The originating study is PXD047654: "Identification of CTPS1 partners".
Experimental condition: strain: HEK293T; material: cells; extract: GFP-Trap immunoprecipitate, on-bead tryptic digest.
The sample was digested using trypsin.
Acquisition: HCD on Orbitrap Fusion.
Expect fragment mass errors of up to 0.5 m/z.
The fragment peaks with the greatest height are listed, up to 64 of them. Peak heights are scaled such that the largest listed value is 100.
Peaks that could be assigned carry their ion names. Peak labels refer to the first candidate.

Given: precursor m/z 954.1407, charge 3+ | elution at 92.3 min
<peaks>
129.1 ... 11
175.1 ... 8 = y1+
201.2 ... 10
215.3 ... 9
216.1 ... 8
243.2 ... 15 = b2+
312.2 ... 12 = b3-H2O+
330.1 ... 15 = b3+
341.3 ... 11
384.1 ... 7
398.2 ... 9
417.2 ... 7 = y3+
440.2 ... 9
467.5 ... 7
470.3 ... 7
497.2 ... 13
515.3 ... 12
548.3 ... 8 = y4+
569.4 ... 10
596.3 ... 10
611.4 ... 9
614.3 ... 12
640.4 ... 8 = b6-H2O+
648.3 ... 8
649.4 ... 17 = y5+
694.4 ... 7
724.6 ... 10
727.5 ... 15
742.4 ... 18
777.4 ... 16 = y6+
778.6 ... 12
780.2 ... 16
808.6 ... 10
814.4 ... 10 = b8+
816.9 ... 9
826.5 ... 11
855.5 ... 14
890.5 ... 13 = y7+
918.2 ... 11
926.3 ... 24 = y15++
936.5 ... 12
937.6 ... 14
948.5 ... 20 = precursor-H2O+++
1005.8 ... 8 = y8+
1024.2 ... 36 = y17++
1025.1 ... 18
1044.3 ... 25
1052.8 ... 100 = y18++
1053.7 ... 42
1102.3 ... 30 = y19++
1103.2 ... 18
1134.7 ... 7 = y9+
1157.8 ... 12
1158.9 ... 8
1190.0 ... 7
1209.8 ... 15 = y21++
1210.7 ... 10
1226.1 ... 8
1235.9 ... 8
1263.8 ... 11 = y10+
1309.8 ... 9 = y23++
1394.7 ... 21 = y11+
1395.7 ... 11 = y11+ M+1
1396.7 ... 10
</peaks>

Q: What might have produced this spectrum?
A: LESLSQVGPVNENVMEEDLKTMIER
Assignment confidence: 0.99

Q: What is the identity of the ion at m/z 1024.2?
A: The annotation at m/z 1024.2 is y17++, which stands for the last 17 residues (PVNENVMEEDLKTMIER), charge 2+.

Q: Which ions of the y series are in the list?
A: y1, y3, y4, y5, y6, y7, y8, y9, y10, y11, y15, y17, y18, y19, y21 and y23.

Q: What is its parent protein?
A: Zinc finger protein 638 (ZNF638, Q14966), residues 1821 to 1845.